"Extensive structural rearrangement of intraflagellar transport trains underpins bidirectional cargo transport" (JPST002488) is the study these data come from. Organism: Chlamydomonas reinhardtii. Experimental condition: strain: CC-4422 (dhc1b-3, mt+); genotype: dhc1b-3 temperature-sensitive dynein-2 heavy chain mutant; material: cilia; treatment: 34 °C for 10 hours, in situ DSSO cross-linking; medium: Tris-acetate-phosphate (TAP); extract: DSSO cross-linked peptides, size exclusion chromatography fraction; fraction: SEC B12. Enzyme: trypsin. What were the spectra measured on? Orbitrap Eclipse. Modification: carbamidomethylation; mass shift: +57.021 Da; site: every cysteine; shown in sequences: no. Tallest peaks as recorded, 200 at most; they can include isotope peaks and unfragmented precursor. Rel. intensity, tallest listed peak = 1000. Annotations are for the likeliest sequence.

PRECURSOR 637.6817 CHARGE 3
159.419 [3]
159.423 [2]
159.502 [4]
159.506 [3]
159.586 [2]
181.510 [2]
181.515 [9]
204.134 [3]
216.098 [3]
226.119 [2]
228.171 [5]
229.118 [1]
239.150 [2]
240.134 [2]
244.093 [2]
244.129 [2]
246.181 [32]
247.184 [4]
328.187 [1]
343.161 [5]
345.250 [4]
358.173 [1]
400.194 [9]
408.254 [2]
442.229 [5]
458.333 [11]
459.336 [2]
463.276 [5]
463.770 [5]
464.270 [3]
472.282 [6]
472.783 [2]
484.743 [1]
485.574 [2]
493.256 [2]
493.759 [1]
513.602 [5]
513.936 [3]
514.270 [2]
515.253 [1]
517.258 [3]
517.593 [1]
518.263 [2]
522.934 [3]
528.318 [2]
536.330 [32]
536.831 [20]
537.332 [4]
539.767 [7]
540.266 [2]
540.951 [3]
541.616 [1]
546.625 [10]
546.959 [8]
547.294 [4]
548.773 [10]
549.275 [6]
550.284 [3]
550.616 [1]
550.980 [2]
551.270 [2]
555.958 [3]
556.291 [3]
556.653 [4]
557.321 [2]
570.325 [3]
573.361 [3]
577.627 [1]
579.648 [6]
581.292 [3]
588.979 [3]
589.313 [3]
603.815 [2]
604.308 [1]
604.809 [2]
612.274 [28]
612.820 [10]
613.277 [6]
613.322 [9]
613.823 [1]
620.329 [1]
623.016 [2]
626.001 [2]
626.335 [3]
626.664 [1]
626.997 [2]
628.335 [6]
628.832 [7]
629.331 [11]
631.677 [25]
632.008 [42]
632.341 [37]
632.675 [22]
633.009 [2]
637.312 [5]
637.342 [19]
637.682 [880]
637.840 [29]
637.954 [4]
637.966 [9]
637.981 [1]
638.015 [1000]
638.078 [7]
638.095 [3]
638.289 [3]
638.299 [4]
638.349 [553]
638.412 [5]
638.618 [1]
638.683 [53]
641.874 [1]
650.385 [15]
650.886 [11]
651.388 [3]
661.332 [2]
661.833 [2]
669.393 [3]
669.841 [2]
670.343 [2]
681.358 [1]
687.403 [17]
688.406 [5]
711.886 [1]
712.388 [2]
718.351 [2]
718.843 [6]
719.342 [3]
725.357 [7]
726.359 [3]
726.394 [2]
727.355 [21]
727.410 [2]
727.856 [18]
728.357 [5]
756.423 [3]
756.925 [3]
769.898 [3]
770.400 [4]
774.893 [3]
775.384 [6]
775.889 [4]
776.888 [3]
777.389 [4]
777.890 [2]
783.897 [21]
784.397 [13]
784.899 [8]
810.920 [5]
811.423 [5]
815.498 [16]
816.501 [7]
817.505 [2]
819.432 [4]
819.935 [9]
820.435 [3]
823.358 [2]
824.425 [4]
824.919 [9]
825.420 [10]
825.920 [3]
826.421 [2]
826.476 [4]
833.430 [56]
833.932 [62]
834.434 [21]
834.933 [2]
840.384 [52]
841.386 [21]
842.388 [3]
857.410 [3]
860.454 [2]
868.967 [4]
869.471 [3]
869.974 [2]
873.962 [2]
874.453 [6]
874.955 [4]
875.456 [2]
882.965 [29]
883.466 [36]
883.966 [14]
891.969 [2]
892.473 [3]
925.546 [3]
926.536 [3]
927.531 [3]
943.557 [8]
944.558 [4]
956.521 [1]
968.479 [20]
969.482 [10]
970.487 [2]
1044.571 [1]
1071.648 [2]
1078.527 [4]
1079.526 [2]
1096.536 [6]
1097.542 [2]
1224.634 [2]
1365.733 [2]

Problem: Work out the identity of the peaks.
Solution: 246.18 y2 | 345.25 y3 | 458.33 y4 | 573.36 y5 | 687.40 y6 | 815.50 y7 | 408.25 y7++ | 943.56 y8 | 472.28 y8++ | 1071.65 y9 | 536.33 y9++ | 650.39 y11++ | 756.42 y13++ | 556.65 y14+++ | 244.09 b2 | 400.19 b3 | 612.27 b5 | 725.36 b6 | 840.38 b7 | 968.48 b8 | 484.74 b8++ | 1096.54 b9 | 548.77 b9++ | 1224.63 b10 | 612.82 b10++ | 669.84 b11++ | 727.36 b12++ | 783.90 b13++ | 833.43 b14++ | 882.97 b15++ | 228.17 y2-H2O | 669.39 y6-H2O | 925.55 y8-H2O | 926.54 y8-NH3 | 463.28 y8-H2O++ | 463.77 y8-NH3++ | 641.87 y11-NH3++ | 823.36 b7-NH3 | 1078.53 b9-H2O | 539.77 b9-H2O++ | 603.82 b10-H2O++ | 604.31 b10-NH3++ | 661.33 b11-NH3++ | 718.35 b12-H2O++ | 718.84 b12-NH3++ | 774.89 b13-H2O++ | 775.38 b13-NH3++ | 824.43 b14-H2O++ | 824.92 b14-NH3++ | 873.96 b15-H2O++ | 874.45 b15-NH3++ | 216.10 a2 | 631.68 precursor-H2O+++ | 632.01 precursor-NH3+++ | 637.68 precursor+++ | 229.12 internal-DL | 244.13 internal-DK | 328.19 internal-DLV | 343.16 internal-NDL | 358.17 internal-KND | 442.23 internal-NDLV | 247.18 y2 13C | 459.34 y4 13C | 464.27 y8-NH3++ 13C | 472.78 y8++ 13C | 536.83 y9++ 13C | 537.33 y9++ 13C2 | 540.27 b9-H2O++ 13C | 549.28 b9++ 13C | 604.81 b10-NH3++ 13C | 613.28 b5 13C | 613.32 b10++ 13C | 613.82 b10++ 13C2 | 632.34 precursor-NH3+++ 13C | 632.68 precursor-NH3+++ 13C2 | 633.01 precursor-NH3+++ 13C3 | 650.89 y11++ 13C | 651.39 y11++ 13C2 | 661.83 b11-NH3++ 13C | 670.34 b11++ 13C | 688.41 y6 13C | 719.34 b12-NH3++ 13C | 726.36 b6 13C | 727.86 b12++ 13C | 728.36 b12++ 13C2 | 756.93 y13++ 13C | 775.89 b13-NH3++ 13C | 784.40 b13++ 13C | 784.90 b13++ 13C2 | 816.50 y7 13C | 817.51 y7 13C2 | 825.42 b14-NH3++ 13C | 825.92 b14-NH3++ 13C2 | 826.42 b14-NH3++ 13C3 | 833.93 b14++ 13C | 834.43 b14++ 13C2 | 834.93 b14++ 13C3 | 841.39 b7 13C | 842.39 b7 13C2 | 874.96 b15-NH3++ 13C | 875.46 b15-NH3++ 13C2 | 883.47 b15++ 13C | 883.97 b15++ 13C2 | 927.53 y8-NH3 13C | 944.56 y8 13C | 969.48 b8 13C | 970.49 b8 13C2 | 1079.53 b9-H2O 13C | 1097.54 b9 13C

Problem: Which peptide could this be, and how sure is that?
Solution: NERPDLDKQKNDLVVK (99%)